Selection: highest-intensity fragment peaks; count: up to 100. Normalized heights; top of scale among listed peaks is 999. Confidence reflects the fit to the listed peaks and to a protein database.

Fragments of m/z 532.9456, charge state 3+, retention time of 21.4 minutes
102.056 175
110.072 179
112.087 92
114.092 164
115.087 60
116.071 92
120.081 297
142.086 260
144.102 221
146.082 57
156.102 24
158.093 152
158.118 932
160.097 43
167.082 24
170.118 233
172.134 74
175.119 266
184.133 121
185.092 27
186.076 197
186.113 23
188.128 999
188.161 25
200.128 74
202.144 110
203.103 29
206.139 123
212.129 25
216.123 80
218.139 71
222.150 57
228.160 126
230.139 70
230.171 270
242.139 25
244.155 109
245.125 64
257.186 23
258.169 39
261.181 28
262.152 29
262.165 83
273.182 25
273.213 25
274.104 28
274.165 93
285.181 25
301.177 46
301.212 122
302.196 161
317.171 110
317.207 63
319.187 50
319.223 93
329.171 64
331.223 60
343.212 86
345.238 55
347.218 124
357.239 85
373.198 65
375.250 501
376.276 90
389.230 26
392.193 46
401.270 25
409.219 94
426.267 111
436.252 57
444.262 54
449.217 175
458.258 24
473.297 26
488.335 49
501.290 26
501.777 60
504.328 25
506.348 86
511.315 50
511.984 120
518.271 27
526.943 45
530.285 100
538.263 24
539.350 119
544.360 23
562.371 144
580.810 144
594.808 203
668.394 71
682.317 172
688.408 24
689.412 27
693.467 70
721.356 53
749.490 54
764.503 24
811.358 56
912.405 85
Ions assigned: y1 = 175.119, y2 = 262.152, y3 = 409.219, y4 = 538.263, y6 = 682.317, y7 = 811.358, y8 = 912.405, b2++ = 222.150, b4++ = 343.212, b6++ = 458.258, b7++ = 501.777, b8++ = 530.285, b9++ = 594.808, y1-NH3 = 158.093, y2-NH3 = 245.125, y3-NH3 = 392.193, b2-NH3 = 426.267, b3-NH3 = 539.350, b4-NH3 = 668.394, precursor-H2O+++ = 526.943, int. ESG = 274.104, Imm-E = 102.056, Imm-R-NH3 = 112.087, Imm-F = 120.081, cleaved tag = 230.171
Rank 1: (tmt)-GRLQ(deam)TESGEFSR
Certainty: 0.98
Molecular formula: C64[13C]4H110N19[15N]O24
Monoisotopic mass: 1595.8106 Da
Error: +2.7 ppm
Explained intensity: 26%
Organism: Mus musculus

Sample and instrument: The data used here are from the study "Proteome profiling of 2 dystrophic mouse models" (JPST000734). Species of origin: Mus musculus. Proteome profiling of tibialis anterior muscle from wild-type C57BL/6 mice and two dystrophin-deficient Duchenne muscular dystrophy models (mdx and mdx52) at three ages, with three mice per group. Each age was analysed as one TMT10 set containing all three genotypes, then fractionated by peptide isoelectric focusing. The sample: strain: C57BL/6 background; material: tibialis anterior muscle; health: mixed: healthy and Duchenne muscular dystrophy models; time: 16 weeks of age; multiplexed genotypes: wild type, mdx, mdx52 (3 mice each); fraction: IEF fraction 67. Peptides were generated by digestion with trypsin. Instrument and fragmentation method: Q Exactive, HCD.